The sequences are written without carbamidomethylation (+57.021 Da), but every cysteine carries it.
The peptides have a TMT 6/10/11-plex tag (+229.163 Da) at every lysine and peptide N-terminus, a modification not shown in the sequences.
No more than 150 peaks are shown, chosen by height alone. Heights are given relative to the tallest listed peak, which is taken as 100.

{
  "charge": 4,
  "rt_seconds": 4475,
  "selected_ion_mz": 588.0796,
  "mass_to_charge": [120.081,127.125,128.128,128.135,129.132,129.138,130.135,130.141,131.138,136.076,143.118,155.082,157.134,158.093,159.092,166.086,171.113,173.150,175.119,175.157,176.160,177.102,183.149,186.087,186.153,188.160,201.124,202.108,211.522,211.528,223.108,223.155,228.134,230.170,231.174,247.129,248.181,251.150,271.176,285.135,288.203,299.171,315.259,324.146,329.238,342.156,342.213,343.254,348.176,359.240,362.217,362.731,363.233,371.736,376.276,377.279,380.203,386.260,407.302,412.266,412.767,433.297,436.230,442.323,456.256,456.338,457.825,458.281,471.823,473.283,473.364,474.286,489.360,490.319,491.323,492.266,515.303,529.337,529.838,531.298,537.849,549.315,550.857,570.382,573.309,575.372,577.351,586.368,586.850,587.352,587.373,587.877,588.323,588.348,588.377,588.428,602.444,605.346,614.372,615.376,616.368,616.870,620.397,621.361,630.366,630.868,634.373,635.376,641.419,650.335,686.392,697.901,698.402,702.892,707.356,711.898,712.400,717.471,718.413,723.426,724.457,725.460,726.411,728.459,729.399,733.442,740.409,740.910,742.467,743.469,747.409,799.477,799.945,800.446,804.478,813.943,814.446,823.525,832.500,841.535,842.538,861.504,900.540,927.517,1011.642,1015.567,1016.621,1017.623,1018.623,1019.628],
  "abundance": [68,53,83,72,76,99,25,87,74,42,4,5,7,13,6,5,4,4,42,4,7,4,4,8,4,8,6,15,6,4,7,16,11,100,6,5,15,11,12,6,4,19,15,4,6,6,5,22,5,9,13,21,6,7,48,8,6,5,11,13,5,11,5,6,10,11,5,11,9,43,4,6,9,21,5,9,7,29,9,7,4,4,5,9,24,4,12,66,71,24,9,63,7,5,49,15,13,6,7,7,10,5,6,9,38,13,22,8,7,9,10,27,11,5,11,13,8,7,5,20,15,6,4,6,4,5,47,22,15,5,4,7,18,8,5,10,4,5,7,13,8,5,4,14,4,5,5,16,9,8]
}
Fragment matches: 175.119 [y1 +R], 288.203 [y2 +I], 359.240 [y3 +A], 473.283 [y4 +N], 586.368 [y5 +L], 723.426 [y6 +H], 362.217 [y6++], 927.517 [y8 +GF], 343.254 [b1 +L], 456.338 [b2 +L], 407.302 [b3++ +K], 471.823 [b4++ +E], 529.337 [b5++ +D], 630.366 [b7++ +DS], 711.898 [b8++ +Y], 740.409 [b9++ +G], 813.943 [b10++ +F], 158.093 [y1-NH3], 271.176 [y2-NH3], 342.213 [y3-NH3], 456.256 [y4-NH3], 621.361 [b7-H2O++], 702.892 [b8-H2O++], 315.259 [a1], 186.087 [int. NA], 223.155 [int. HL-CO], 228.134 [int. LN], 251.150 [int. HL], 285.135 [int. FH], 299.171 [int. LNA], 342.156 [int. GFH], 436.230 [int. HLNA], 120.081 [F immonium], 136.076 [Y immonium], 230.170 [whole tag], 127.125 [tag reporter], 128.128 [tag reporter], 128.135 [tag reporter], 129.132 [tag reporter], 129.138 [tag reporter], 130.135 [tag reporter], 130.141 [tag reporter], 131.138 [tag reporter], 231.174 [whole tag 13C], 474.286 [y4 13C], 529.838 [b5++ 13C], 587.373 [y5 13C], 630.868 [b7++ 13C], 712.400 [b8++ 13C], 740.910 [b9++ 13C], 814.446 [b10++ 13C]
Proposed peptides:
- LLKEDDSYGFHLNAIR (0.99)
Molecular formula: C101[13C]8H171N25[15N]2O30; Calculated mass: 2348.2894 Da; Error: -0.1 ppm; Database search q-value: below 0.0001; Taxon: Mus musculus; Stretches of unproven order: D6-S7

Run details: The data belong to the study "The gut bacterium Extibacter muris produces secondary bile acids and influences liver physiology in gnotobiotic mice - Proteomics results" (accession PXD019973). The sample derives from Mus musculus. Sample details: material: liver. Peptides were produced with trypsin as the protease. Instrument used: Q Exactive HF.